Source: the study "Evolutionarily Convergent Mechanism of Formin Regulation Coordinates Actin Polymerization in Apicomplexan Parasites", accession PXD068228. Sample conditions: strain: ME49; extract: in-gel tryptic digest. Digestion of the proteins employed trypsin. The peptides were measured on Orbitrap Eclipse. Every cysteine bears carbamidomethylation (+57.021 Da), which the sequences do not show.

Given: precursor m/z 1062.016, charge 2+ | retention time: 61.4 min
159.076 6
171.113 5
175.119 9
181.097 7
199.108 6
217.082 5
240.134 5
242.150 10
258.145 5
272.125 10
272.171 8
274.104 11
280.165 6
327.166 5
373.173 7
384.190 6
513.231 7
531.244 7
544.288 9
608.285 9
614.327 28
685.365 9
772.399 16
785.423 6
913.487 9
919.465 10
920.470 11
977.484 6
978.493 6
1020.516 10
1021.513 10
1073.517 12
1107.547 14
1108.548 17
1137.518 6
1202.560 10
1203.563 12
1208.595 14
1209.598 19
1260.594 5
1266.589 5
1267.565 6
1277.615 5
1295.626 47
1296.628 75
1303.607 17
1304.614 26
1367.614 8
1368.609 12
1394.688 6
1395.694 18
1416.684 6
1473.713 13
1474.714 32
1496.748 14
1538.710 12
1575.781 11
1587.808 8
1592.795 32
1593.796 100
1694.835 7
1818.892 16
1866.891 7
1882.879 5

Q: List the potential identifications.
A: SAVGDTPTVSTSTFSAPSASPR (firm)

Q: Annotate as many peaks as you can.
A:
159.076: b(2)
175.119: y(1)
240.134: b(3)-H2O
258.145: b(3)
272.125: internal VGD
272.171: y(2)
274.104: internal GDT
327.166: internal APSA
373.173: internal VGDT
513.231: b(6)-H2O
531.244: b(6)
614.327: y(6)
685.365: y(7)
772.399: y(8)
919.465: y(9)
920.470: y(9)+i
1020.516: y(10)
1021.513: y(10)+i
1107.547: y(11)
1108.548: y(11)+i
1208.595: y(12)
1209.598: y(12)+i
1277.615: y(13)-H2O
1295.626: y(13)
1296.628: y(13)+i
1394.688: y(14)
1575.781: y(16)-NH3
1592.795: y(16)

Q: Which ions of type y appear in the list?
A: y1, y2, y6, y7, y8, y9, y10, y11, y12, y13, y14 and y16.